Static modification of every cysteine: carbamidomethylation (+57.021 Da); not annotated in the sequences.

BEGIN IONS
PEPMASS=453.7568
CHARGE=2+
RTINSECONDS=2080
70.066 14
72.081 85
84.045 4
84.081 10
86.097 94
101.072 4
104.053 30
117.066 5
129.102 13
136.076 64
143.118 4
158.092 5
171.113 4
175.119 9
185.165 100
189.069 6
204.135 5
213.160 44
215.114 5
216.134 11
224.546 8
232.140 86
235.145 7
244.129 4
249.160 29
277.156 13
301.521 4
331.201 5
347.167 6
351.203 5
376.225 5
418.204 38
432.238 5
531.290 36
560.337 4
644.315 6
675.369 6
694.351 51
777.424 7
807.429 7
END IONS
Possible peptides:
1. VLYLADGR, probability 99%
Chemical formula: C41H67N11O12
Intensity explained: 81%
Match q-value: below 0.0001
Protein's organism: Streptomyces peucetius
Observed mass: 905.499 Da
Residues whose order the peaks leave open: none
Ions assigned: imm. V at 72.081, imm. L/I at 86.097, imm. Y at 136.076, y1-NH3 at 158.092, y1 at 175.119, a2 at 185.165, b2 at 213.160, y2-NH3 at 215.114, y2 at 232.140, internal-LY-CO at 249.160, internal-LY at 277.156, y3 at 347.167, b3 at 376.225, y4 at 418.204, y5 at 531.290, b6 at 675.369, y6 at 694.351, y7 at 807.429

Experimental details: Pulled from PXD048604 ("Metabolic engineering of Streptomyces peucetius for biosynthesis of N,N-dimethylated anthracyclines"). Sample from Streptomyces peucetius subsp. caesius. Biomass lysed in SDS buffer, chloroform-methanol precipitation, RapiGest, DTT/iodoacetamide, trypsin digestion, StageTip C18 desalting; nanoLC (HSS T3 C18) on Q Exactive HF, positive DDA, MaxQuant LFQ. Protease: trypsin. Acquisition: HCD on Q Exactive HF.